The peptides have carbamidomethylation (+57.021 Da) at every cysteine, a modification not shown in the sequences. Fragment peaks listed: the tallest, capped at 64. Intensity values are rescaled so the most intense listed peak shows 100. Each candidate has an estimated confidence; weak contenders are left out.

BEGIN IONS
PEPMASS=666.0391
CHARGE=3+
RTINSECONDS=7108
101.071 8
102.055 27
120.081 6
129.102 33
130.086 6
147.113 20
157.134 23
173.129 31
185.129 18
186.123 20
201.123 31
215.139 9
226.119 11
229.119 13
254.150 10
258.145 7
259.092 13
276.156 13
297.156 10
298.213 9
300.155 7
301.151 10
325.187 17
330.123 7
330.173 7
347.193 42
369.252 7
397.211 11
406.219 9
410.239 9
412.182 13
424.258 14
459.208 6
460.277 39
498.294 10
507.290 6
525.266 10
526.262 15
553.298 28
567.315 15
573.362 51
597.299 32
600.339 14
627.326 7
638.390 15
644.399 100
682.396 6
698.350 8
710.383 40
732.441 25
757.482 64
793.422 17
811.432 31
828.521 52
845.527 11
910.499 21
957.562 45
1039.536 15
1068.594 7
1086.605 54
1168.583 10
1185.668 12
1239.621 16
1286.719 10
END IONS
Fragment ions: 101.071: imm. Q, 102.055: imm. E, 129.102: y1-H2O, 130.086: y1-NH3, 147.113: y1, 157.134: internal AI-CO, 173.129: internal TV-CO, 185.129: internal AI, 186.123: b2, 201.123: internal TV, 215.139: internal IT, 226.119: internal PQ, 229.119: internal VE, 258.145: y2-H2O, 259.092: internal EE, 276.156: y2, 297.156: internal PQA, 298.213: internal LAL, 301.151: b3, 347.193: y3, 369.252: internal ALAL, 397.211: b8-H2O 2+, 406.219: b8 2+, 410.239: internal PQAI, 412.182: internal DPQA, 459.208: internal TVEE, 460.277: y4, 526.262: b5, 573.362: y5, 597.299: b6, 644.399: y6, 710.383: b7, 757.482: y7, 793.422: b8-H2O, 811.432: b8, 828.521: y8, 910.499: b9, 957.562: y9, 1039.536: b10, 1068.594: y10-H2O, 1086.605: y10, 1168.583: b11, 1185.668: y11, 1239.621: b12, 1286.719: y12
Candidate peptides:
  GKDPQAITVEEALALIAEK (99%)
Modified residues: none; Molecular formula: C88H150N22O30; Calculated monoisotopic mass: 1995.0888 Da; Error: +3.3 ppm; Explained intensity: 83%; Bond coverage: 16 of 18; Observed mass: 1995.095 Da; Stretches of unproven order: G1-K2, P4-Q5

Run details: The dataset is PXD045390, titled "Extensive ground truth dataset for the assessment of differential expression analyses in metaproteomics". Digestion: trypsin. Mass spectrometer Orbitrap Exploris 480, fragmentation HCD.